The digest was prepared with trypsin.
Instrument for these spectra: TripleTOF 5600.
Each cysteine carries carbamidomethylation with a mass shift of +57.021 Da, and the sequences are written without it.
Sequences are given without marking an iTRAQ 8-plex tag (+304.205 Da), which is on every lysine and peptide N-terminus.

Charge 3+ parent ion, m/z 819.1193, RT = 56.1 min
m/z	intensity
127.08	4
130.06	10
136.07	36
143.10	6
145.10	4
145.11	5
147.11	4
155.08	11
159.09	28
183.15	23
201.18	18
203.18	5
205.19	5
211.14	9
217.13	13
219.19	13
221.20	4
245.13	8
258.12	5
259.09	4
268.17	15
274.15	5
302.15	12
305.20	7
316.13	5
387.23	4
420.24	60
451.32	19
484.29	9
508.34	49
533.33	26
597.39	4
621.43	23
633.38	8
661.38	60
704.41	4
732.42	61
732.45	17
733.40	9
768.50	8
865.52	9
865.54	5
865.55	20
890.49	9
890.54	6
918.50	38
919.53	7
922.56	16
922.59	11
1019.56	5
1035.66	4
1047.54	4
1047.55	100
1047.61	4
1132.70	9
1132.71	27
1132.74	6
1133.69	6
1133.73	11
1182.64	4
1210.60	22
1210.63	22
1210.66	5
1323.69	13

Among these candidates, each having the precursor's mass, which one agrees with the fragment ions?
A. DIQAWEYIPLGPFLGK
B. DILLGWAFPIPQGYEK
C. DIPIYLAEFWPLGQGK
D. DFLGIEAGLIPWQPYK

Pick A, DIQAWEYIPLGPFLGK.

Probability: 0.99
Peak annotations: imm. Y at 136.07 | imm. W at 159.09 | IP-CO internal at 183.15 | IP internal at 211.14 | PF-CO internal at 217.13 | PF internal at 245.13 | AW internal at 258.12 | PLG internal at 268.17 | GPF internal at 302.15 | WE internal at 316.13 | b1 at 420.24 | y1 at 451.32 | y2 at 508.34 | b2 at 533.33 | y3 at 621.43 | a3 at 633.38 | b3 at 661.38 | b4 at 732.42 | y4 at 768.50 | y5 at 865.54 | b5 at 918.50 | y6 at 922.56 | y7 at 1035.66 | b6 at 1047.54 | y8 at 1132.71 | b7 at 1210.60 | b8 at 1323.69